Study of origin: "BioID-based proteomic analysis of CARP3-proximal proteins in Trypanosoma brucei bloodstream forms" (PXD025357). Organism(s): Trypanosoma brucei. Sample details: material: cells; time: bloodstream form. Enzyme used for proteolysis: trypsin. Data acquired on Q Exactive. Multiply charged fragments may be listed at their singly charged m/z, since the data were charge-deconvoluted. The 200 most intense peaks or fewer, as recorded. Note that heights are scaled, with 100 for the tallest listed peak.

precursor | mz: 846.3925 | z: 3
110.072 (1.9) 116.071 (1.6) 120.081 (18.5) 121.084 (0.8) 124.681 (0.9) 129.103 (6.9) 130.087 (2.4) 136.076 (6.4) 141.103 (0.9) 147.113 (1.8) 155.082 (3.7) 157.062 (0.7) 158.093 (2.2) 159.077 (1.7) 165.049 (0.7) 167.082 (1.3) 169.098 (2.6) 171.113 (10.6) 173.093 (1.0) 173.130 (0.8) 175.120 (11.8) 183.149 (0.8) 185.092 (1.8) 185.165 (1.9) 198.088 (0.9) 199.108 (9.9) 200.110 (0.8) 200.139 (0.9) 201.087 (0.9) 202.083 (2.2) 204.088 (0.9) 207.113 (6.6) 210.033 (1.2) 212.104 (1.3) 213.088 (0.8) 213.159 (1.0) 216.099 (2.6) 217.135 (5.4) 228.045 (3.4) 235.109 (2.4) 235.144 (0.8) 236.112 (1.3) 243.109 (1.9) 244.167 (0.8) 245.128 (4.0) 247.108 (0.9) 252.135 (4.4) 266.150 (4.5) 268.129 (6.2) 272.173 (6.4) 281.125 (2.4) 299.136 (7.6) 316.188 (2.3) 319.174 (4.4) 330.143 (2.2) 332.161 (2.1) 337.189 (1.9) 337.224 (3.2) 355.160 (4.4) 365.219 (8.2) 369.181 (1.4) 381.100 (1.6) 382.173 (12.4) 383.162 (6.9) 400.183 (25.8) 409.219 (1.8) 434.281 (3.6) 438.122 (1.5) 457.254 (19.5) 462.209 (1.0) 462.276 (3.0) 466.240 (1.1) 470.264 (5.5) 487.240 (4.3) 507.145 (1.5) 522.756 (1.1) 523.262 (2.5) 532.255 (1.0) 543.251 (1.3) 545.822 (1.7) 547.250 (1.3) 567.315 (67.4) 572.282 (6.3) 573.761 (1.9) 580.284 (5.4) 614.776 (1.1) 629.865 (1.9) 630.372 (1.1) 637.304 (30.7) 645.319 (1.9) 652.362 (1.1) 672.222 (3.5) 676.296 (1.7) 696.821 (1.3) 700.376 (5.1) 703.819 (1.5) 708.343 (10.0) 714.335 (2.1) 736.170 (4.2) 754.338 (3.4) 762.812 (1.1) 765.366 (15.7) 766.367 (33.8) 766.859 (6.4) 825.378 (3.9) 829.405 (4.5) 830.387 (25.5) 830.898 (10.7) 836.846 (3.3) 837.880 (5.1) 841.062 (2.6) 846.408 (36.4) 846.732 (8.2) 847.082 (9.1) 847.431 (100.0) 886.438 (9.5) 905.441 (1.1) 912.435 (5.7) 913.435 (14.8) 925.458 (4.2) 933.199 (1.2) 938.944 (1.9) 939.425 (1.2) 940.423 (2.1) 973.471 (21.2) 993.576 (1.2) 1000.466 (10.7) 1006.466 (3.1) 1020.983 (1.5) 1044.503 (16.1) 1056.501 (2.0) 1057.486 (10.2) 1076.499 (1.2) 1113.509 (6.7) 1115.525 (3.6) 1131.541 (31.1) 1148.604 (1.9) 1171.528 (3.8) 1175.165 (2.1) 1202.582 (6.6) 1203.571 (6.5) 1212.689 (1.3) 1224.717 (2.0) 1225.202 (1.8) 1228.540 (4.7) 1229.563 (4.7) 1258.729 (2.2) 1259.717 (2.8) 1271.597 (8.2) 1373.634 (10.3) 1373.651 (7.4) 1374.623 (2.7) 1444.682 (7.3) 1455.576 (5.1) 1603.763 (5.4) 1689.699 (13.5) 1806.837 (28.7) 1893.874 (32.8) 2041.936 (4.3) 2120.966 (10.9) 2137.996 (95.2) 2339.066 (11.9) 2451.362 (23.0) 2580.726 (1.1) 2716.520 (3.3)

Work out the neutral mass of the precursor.
Multiplying (m/z − 1.00728) by 3 gives a neutral mass of 2536.156 Da.

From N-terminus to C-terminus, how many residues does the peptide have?
It contains 26 residues.

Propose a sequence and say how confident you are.
TPSNPFSFGASAGNASASGEKDNAPR, 99%

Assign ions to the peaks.
imm. F: 120.081
imm. F isotope: 121.084
internal-AP-CO: 141.103
y1-NH3: 158.093
internal-AS: 159.077
internal-PS-H2O: 167.082
internal-AP: 169.098
a2: 171.113
y1: 175.120
internal-PS: 185.092
internal-GAS-H2O: 198.088
b2: 199.108
b2 isotope: 200.110
internal-SN: 202.083
internal-FS-CO: 207.113
internal-NP: 212.104
internal-GAS: 216.099
internal-PF-CO: 217.135
internal-FS: 235.109
internal-AGN: 243.109
internal-PF: 245.128
b3-H2O: 268.129
y2: 272.173
internal-PSN-H2O: 281.125
internal-PSN: 299.136
internal-SAGN: 330.143
internal-PFS: 332.161
b4-H2O: 382.173
b4-NH3: 383.162
b4: 400.183
y4: 457.254
y9++: 487.240
y10++: 522.756
y5: 572.282
y6: 700.376
y15-NH3++: 714.335
y16++: 766.367
y18++: 830.387
y8: 886.438
y9: 973.471
b10: 1006.466
y21++: 1020.983
y10: 1044.503
y11: 1131.541
y12: 1202.582
y14: 1373.634
y15: 1444.682
y19: 1806.837
y20: 1893.874
y22-NH3: 2120.966
y22: 2137.996
y24: 2339.066

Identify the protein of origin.
Uncharacterized protein (Tb03.3K10.170, Q57V68), residues 577 to 602.

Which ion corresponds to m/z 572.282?
m/z 572.282 represents y5, namely the last 5 residues (DNAPR), charge 1+.

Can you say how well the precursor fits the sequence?
Against the calculated m/z of 846.3932, the error is -0.9 ppm.

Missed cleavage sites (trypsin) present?
Yes, 1; the enzyme did not cut after K21.